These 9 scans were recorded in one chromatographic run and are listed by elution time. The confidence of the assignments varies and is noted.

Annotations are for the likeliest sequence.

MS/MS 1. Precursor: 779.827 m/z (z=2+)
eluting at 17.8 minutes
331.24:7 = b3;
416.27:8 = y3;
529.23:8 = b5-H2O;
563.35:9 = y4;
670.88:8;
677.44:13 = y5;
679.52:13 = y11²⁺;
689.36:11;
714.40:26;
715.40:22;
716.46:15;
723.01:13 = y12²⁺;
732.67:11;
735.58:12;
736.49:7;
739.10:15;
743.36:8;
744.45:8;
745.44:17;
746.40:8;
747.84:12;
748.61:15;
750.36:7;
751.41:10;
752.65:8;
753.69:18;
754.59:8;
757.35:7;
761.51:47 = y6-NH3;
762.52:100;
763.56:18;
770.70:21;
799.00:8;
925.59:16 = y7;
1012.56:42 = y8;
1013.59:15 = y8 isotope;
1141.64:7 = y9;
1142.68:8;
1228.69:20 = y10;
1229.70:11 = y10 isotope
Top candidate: NSESESM[Oxidation]TNM[Oxidation]QLR (confidence 0.99)
Cleavages seen: 9 of 12

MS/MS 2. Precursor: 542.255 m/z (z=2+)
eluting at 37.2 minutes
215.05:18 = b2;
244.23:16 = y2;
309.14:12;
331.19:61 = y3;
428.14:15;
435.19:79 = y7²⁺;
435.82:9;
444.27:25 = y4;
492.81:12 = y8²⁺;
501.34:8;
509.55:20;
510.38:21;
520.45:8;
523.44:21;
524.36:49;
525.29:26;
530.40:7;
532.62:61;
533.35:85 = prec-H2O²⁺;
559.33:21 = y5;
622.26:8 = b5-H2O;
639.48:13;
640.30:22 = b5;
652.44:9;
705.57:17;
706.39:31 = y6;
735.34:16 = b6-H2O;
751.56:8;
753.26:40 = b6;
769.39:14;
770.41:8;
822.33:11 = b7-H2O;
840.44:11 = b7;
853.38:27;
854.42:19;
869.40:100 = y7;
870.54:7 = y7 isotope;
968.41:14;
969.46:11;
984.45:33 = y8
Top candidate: VDYM[Oxidation]DISPK (confidence 0.99)
Cleavages seen: 7 of 8

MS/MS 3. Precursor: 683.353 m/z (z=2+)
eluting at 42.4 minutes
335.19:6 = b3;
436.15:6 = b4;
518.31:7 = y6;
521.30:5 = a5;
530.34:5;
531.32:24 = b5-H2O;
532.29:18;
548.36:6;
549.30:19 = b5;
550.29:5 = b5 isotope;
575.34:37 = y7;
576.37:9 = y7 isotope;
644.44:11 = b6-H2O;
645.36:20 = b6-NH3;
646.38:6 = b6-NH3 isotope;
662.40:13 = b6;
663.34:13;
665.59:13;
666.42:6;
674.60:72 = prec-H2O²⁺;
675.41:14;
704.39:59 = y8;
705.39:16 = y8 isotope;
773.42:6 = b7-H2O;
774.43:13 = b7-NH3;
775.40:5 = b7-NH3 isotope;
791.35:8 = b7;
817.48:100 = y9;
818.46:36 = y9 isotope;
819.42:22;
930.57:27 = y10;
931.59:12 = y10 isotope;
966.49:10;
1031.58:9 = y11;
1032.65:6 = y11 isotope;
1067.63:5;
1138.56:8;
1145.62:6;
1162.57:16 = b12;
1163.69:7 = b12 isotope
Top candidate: YGNTLIEGGSGIGK (confidence 0.99)
Cleavages seen: 7 of 13

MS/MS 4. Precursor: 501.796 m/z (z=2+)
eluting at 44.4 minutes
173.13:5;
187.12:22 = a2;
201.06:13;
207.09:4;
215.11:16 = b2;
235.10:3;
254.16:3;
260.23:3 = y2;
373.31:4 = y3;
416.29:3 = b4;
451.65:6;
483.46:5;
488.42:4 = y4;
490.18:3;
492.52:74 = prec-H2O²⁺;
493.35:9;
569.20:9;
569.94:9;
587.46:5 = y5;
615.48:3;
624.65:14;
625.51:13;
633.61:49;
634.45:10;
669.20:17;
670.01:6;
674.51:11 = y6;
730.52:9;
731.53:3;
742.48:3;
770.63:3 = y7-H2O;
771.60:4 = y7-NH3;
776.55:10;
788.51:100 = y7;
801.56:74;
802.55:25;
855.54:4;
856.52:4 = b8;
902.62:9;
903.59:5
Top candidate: TLNSVDLIK (confidence 0.99)
Cleavages seen: 7 of 8

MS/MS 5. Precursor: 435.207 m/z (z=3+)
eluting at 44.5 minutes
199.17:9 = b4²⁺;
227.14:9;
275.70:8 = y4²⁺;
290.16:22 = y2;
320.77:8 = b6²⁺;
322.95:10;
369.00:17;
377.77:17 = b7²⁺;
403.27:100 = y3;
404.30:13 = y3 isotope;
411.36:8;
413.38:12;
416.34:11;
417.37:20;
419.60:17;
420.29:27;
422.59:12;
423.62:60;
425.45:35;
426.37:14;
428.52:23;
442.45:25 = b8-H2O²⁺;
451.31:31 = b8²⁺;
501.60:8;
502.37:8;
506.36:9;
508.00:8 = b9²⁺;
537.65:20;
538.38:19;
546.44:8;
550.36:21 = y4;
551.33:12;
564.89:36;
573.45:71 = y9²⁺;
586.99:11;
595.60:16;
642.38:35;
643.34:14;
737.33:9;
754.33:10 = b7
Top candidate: SATHDQNFLDR (confidence 0.99)
Cleavages seen: 6 of 10

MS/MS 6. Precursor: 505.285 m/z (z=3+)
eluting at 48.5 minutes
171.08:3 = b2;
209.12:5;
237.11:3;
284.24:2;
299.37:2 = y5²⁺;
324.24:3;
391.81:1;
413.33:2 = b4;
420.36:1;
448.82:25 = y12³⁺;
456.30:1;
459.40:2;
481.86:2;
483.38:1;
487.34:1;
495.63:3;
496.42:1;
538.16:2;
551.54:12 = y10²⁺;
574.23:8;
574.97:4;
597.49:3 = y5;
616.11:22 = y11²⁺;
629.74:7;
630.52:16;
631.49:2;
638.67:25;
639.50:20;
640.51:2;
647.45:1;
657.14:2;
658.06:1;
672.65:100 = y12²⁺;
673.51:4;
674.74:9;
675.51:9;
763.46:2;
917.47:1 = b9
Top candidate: AVLEGM[Oxidation]DGKPIVIR (confidence 0.90)
Cleavages seen: 4 of 13

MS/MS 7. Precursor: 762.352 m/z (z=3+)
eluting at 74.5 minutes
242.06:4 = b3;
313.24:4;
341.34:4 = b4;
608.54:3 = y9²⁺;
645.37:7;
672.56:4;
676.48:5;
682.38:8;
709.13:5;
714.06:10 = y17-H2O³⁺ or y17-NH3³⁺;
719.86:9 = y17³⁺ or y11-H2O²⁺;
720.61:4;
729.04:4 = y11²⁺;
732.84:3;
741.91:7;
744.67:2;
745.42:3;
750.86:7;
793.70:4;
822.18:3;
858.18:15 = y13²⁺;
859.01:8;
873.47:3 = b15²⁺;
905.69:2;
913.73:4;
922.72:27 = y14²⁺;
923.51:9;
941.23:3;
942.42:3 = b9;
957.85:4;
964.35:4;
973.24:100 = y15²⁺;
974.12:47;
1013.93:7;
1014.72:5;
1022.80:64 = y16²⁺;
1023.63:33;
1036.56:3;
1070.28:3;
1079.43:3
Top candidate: AGIVTEEELQEYMDHFVM[Oxidation]K (confidence 0.75) or AGIVTEEELQEYM[Oxidation]DHFVMK (confidence 0.25)
The peaks do not settle the modification site.

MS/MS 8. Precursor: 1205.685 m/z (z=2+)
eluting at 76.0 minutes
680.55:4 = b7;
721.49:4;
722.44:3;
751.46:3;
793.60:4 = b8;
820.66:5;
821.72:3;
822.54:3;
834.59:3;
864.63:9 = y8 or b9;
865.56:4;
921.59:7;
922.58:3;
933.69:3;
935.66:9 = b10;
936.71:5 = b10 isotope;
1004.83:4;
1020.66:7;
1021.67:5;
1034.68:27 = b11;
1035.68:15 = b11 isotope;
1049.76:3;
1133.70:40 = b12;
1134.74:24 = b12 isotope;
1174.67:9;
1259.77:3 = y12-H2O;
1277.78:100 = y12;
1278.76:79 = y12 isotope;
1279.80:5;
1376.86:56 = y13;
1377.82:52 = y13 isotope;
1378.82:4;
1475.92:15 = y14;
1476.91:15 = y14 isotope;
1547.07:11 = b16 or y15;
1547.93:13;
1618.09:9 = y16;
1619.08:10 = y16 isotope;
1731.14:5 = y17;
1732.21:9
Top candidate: IAEPIGVIAAVVPTTNPTSTAIFK (confidence 0.90)
Cleavages seen: 5 of 23

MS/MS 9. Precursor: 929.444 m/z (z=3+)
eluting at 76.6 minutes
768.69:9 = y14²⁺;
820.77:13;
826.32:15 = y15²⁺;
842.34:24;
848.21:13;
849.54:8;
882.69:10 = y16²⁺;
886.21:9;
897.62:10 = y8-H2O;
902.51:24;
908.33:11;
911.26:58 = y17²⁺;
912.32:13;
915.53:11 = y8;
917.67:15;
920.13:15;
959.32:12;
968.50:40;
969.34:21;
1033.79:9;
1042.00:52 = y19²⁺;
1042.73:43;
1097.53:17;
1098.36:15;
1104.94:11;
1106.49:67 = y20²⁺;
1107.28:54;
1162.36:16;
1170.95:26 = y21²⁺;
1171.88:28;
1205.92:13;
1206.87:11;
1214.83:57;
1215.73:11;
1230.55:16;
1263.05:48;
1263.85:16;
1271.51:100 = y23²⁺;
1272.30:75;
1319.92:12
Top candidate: MIDSEEFNGLDASEGFEGIIDKLEK (confidence 0.90)
Cleavages seen: 9 of 24

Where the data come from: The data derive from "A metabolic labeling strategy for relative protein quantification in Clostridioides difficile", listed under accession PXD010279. The sample was obtained from Clostridioides difficile 630. Sample details: strain: 630Δerm; material: cells; extract: cytosolic protein fraction; medium: brain heart infusion (BHI) complex medium; time: late exponential phase; internal standard: 15N-labelled cells grown on 15N-CDCM. Protein digestion was performed with trypsin. Which instrument and fragmentation? LTQ Orbitrap Velos and CID. Fragment tolerance: 0.5 m/z.